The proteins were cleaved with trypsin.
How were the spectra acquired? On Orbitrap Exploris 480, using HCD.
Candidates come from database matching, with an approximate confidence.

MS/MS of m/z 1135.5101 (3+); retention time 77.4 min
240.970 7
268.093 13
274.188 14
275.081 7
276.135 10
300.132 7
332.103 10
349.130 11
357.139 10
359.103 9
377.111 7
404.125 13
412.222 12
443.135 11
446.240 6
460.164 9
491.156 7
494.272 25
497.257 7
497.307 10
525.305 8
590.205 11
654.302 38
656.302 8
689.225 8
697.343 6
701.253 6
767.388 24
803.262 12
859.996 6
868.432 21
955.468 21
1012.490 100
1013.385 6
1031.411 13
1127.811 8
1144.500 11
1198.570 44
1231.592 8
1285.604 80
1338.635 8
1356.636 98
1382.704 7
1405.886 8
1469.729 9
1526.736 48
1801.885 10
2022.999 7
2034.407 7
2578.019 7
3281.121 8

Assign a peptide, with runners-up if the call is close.
DTC(cam)AGDSGGPLIC(cam)NGQFQGIASWGSTLC(cam)GYVR (almost certain)

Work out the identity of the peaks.
1012.490 -> y9; 1356.636 -> y12; 1285.604 -> y11; 1526.736 -> y14; 1198.570 -> y10; 654.302 -> y5; 494.272 -> y4; 767.388 -> y6; 868.432 -> y7; 955.468 -> y8; 274.188 -> y2; 404.125 -> C(cam)AGD internal; 1031.411 -> b11; 803.262 -> b9-H2O; 1144.500 -> b12; 1801.885 -> y16; 276.135 -> QF internal; 332.103 -> C(cam)NG internal; 1469.729 -> y13; 359.103 -> b3-H2O; 460.164 -> C(cam)NGQ internal; 689.225 -> b7-H2O; 1338.635 -> y12-H2O; 275.081 -> C(cam)N internal; 377.111 -> b3; 300.132 -> NGQ internal; 446.240 -> FQGI internal

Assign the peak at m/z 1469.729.
m/z 1469.729: y13, the last 13 residues (IASWGSTLCGYVR), charge 1+.